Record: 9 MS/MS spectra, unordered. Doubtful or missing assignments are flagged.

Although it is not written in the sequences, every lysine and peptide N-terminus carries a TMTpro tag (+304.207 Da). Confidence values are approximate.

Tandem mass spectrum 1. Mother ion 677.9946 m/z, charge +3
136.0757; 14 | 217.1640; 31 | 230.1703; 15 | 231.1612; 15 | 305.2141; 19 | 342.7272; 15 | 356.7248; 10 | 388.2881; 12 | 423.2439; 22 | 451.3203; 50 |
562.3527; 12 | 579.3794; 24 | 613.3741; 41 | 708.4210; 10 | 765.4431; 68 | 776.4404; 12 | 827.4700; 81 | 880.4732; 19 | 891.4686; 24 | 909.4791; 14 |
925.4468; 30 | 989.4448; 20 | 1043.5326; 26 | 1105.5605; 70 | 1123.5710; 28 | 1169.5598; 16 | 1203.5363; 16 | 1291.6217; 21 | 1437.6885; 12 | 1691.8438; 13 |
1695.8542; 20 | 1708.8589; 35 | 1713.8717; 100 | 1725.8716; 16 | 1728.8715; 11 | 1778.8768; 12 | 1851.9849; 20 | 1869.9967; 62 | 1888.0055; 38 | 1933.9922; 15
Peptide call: EM[+15.9949]RATS[+79.9663]EDFNK [50%]; alternatively EM[+15.9949]RAT[+79.9663]SEDFNK [40%]
The fragments leave the site open.
Matched peaks for the leading candidate:
y4 827.4700
y1 451.3203
b5-H2O 891.4686
tag ion 305.2141
b5 909.4791
y3^2+ 356.7248

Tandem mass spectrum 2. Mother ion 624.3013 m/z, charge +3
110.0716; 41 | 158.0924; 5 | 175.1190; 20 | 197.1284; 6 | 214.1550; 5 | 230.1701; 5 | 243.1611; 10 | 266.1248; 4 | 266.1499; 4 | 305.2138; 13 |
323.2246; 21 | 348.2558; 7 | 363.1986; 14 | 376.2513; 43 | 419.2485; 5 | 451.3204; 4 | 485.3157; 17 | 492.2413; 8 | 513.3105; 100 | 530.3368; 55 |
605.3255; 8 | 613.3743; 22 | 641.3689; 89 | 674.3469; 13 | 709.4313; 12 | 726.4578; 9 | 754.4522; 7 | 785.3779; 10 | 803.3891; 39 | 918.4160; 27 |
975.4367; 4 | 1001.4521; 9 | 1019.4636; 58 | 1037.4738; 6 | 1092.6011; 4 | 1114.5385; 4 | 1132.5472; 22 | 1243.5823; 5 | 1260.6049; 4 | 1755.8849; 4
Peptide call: AHQITDES[+79.9663]LESTR [99%]
Explained intensity: 77% | Backbone bonds with an ion: 8 of 12
Matched peaks:
b2 513.3105
b3 641.3689
y9-H3PO4 1019.4636
b1 376.2513
immonium H 110.0716
y7-H3PO4 803.3891
y8-H3PO4 918.4160
a3 613.3743
y10-H3PO4 1132.5472
y1 175.1190
a2 485.3157
y3 363.1986
y6-H3PO4 674.3469
tag ion 305.2138
a4 726.4578
y4 492.2413
y5 605.3255
b4 754.4522
a1 348.2558
y1-NH3 158.0924
b5-H2O^2+ 419.2485
HQ internal 266.1248
y11-H3PO4 1260.6049

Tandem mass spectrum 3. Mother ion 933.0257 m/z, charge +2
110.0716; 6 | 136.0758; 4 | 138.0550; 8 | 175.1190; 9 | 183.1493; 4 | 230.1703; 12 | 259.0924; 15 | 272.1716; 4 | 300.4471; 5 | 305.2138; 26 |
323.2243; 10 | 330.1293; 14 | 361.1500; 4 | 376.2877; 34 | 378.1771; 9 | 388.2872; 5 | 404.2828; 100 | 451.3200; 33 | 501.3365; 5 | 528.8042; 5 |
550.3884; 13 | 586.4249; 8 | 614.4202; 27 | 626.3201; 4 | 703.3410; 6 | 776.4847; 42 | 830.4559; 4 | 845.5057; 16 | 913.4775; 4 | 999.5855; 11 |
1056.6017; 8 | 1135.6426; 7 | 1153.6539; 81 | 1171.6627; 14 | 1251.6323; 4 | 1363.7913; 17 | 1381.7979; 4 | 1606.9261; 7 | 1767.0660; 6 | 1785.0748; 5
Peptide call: VPLPGPGS[+79.9663]PEVK [99%]
Explained intensity: 73% | Backbone bonds with an ion: 6 of 11
Matched peaks:
b1 404.2828
y9-H3PO4 1153.6539
y4 776.4847
a1 376.2877
y1 451.3200
b3 614.4202
tag ion 305.2138
y11-H3PO4 1363.7913
y5-H3PO4 845.5057
y2 550.3884
y7-H3PO4 999.5855
a3 586.4249
y8-H3PO4 1056.6017
b2 501.3365
y8-H3PO4^2+ 528.8042
y9 1251.6323
y9^2+ 626.3201

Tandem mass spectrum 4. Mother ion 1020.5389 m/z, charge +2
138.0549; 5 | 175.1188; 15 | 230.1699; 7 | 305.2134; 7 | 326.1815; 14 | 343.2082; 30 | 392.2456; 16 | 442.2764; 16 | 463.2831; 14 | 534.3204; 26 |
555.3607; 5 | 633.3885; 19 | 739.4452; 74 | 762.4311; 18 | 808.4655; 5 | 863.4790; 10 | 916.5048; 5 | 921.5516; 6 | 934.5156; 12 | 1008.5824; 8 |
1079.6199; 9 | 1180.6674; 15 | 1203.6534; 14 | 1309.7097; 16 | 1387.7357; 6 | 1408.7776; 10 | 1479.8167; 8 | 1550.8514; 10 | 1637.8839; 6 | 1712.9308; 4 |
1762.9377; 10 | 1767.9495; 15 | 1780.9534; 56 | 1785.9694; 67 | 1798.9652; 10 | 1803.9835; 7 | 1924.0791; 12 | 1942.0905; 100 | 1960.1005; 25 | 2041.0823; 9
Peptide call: SAAVETASLS[+79.9663]PSLVPAR [99%]
Explained intensity: 54% | Backbone bonds with an ion: 12 of 16
Matched peaks:
y7 739.4452
y3 343.2082
b3 534.3204
b4 633.3885
b5 762.4311
y4 442.2764
b1 392.2456
y13-H3PO4 1309.7097
y12-H3PO4 1180.6674
y1 175.1188
y3-NH3 326.1815
b10-H3PO4 1203.6534
b2 463.2831
b7 934.5156
y14-H3PO4 1408.7776
y16-H3PO4 1550.8514
b6 863.4790
y11-H3PO4 1079.6199
y15-H3PO4 1479.8167
y10-H3PO4 1008.5824
tag ion 305.2134
y9-H3PO4 921.5516
b12-H3PO4 1387.7357
y8-H3PO4 808.4655
y5 555.3607
b7-H2O 916.5048

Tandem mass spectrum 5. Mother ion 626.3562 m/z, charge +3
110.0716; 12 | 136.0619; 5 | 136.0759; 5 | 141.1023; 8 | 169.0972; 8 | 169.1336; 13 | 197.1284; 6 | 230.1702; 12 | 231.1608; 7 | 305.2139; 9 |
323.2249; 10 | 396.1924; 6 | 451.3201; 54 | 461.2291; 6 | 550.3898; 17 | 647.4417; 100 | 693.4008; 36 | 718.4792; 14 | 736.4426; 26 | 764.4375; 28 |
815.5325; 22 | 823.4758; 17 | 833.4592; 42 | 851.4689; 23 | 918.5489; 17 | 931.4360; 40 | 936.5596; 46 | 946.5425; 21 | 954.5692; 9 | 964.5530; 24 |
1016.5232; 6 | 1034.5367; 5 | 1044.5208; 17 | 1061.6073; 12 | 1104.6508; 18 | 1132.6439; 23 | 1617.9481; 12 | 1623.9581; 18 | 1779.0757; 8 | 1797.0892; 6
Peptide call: RYS[+79.9663]ASLPAPVK [99%]
Explained intensity: 61% | Backbone bonds with an ion: 7 of 10
Matched peaks:
y3 647.4417
y1 451.3201
b5-H2O 931.4360
b3-H3PO4 693.4008
b4-H3PO4 764.4375
b6-H3PO4 964.5530
b5-H3PO4 851.4689
b8-H3PO4 1132.6439
y5 815.5325
y2 550.3898
b6-H2O 1044.5208
y4 718.4792
PV-CO internal 169.1336
b7-H3PO4 1061.6073
tag ion 305.2139
PA internal 169.0972
PA-CO internal 141.1023
b1^2+ 231.1608
b3^2+ 396.1924
PV internal 197.1284
immonium Y 136.0759

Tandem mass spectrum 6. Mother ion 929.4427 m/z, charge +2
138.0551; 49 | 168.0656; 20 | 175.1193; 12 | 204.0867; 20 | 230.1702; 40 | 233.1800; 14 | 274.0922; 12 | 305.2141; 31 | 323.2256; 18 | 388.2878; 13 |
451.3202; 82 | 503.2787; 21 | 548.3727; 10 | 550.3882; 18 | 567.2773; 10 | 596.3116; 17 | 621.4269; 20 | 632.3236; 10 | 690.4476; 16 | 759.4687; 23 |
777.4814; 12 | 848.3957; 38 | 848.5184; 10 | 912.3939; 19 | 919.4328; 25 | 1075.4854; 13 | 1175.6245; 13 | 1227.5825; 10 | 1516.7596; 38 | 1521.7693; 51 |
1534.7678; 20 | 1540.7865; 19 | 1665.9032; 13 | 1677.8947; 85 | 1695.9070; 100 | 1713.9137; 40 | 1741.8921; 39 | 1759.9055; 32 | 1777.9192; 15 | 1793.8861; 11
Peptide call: M[+15.9949]DETDASS[+79.9663]AVK [90%]; alternatively M[+15.9949]DETDAS[+79.9663]SAVK [10%]
The fragments leave the site open.
Explained intensity: 29% | Backbone bonds with an ion: 5 of 10
Matched peaks for the leading candidate:
y1 451.3202
b5-CH4SO 848.3957
tag ion 305.2141
b6-CH4SO 919.4328
b2-CH4SO 503.2787
y3 621.4269
b5 912.3939
y2 550.3882
y4-H3PO4 690.4476
y5-H3PO4 777.4814
b2 567.2773
y6-H3PO4 848.5184
b3-CH4SO 632.3236

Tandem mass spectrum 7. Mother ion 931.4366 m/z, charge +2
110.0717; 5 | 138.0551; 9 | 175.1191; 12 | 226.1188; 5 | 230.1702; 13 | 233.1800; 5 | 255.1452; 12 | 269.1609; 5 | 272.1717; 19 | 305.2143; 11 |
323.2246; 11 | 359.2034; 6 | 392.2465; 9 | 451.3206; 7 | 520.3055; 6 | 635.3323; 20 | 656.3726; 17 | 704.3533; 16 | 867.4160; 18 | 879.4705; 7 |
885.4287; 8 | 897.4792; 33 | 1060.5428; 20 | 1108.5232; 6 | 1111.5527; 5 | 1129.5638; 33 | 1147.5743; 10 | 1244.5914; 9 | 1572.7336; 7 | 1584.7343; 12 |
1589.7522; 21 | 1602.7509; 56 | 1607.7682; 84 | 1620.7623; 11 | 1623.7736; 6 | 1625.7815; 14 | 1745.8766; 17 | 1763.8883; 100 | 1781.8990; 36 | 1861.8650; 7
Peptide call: SQDS[+79.9663]YPGSPSLSPR [95%]
Explained intensity: 37% | Backbone bonds with an ion: 9 of 13
Matched peaks:
y11-H3PO4 1129.5638
y9 897.4792
y10 1060.5428
b3 635.3323
y2 272.1717
b5-H3PO4 867.4160
y6 656.3726
b4-H3PO4 704.3533
y1 175.1191
y2-NH3 255.1452
tag ion 305.2143
b1 392.2465
y12-H3PO4 1244.5914
precursor 1861.8650
y9-H2O 879.4705
y3 359.2034
b2 520.3055
b8-H3PO4 1108.5232

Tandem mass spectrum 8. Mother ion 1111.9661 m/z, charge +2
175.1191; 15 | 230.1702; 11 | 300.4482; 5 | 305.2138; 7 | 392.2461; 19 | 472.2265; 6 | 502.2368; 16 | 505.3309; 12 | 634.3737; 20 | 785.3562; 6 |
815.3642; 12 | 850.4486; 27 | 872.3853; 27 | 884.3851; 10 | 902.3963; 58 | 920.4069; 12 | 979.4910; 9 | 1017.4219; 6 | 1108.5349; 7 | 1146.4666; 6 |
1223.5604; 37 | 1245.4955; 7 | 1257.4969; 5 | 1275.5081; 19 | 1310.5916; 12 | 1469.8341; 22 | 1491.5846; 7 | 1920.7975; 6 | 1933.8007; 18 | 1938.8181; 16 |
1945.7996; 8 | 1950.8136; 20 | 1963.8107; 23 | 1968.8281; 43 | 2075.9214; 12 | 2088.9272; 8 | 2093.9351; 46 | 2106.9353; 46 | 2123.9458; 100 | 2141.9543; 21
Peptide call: SLETDEEDSPSEGNSS[+79.9663]R [60%]; alternatively SLETDEEDSPSEGNS[+79.9663]SR [40%]
The fragments leave the site open.
Matched peaks for the leading candidate:
y9-H3PO4 902.3963
b8 1223.5604
b5 850.4486
b3 634.3737
b1 392.2461
y12-H3PO4 1275.5081
y5-H3PO4 502.2368
y1 175.1191
b9 1310.5916
y8-H3PO4 815.3642
b2 505.3309
b6 979.4910
b7 1108.5349
tag ion 305.2138
y14-H3PO4 1491.5846
y11-H3PO4 1146.4666
y10-H3PO4 1017.4219

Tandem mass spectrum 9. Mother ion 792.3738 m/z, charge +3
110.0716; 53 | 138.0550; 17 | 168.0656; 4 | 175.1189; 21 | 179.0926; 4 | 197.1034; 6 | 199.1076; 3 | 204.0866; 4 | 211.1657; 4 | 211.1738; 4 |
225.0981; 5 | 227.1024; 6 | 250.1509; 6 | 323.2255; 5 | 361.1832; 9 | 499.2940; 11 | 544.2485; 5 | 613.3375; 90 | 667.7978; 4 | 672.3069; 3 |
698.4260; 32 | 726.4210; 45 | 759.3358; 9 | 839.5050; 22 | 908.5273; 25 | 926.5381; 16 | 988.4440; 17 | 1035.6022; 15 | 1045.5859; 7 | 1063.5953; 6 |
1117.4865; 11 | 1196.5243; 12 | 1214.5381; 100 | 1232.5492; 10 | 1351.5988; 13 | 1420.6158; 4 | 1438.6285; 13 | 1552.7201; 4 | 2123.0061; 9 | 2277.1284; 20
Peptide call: GHNILSHPETQSQNS[+79.9663]ADR [95%]
Explained intensity: 84% | Backbone bonds with an ion: 8 of 17
Matched peaks:
y11-H3PO4 1214.5381
b3 613.3375
immonium H 110.0716
b4 726.4210
a4 698.4260
b6-H2O 908.5273
b5 839.5050
y1 175.1189
y9-H3PO4 988.4440
b6 926.5381
a7 1035.6022
y13-H3PO4 1438.6285
y12-H3PO4 1351.5988
y10-H3PO4 1117.4865
b2 499.2940
y7-H3PO4 759.3358
y3 361.1832
b7-H2O 1045.5859
PE internal 227.1024
SH-CO internal 197.1034
b2^2+ 250.1509
b7 1063.5953
SH internal 225.0981
y5-H3PO4 544.2485
PE-CO internal 199.1076
y6-H3PO4 672.3069

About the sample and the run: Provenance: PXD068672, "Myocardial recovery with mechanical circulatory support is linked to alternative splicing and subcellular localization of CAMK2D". Biological source: Homo sapiens. The study looks for molecular signatures of myocardial recovery after left ventricular assist device (LVAD) support in heart failure. Paired pre- and post-LVAD left ventricular samples from responders and non-responders, plus non-failing control hearts, were profiled by TMTpro quantitative proteomics and phosphoproteomics. Digestion: trypsin. Recorded on Q Exactive HF-X. Charge deconvolution was applied to those fragments whose charge was readable.